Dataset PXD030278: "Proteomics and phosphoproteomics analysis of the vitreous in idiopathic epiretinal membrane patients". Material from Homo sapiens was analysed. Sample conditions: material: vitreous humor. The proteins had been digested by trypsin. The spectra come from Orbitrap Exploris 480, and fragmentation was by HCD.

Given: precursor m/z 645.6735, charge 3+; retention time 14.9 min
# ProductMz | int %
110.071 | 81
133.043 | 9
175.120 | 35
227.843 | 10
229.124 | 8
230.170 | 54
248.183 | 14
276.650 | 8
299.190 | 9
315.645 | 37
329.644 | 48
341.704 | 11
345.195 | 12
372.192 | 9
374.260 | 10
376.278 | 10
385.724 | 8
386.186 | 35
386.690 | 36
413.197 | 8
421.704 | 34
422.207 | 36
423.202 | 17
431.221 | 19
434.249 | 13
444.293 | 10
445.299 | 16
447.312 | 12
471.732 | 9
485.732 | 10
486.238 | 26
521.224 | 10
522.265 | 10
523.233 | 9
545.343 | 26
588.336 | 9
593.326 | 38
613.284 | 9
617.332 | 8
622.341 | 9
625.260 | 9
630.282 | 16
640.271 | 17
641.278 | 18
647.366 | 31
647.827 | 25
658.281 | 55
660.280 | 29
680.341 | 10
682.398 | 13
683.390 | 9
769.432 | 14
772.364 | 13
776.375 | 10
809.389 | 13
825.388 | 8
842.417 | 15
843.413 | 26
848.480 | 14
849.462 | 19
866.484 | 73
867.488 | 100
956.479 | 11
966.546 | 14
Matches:
- (+229.16)-DC(+57.02)H(+15.99)LAQVPSHTVVAR | 75%
Neutral mass: 1933.999 Da
Assignments:
ion	m/z
y1	175.120
y4	444.293
y5	545.343
y6	682.398
y6²⁺	341.704
y7	769.432
y8	866.484
b1	345.195
b3	658.281
b3²⁺	329.644
b4²⁺	386.186
b5²⁺	421.704
b6²⁺	485.732
y8-H2O	848.480
y8-NH3	849.462
b3-H2O	640.271
a3	630.282
internal-PSHTV	522.265
immonium H	110.071
immonium C(cam)	133.043
tag ion	230.170
b5²⁺ isotope	422.207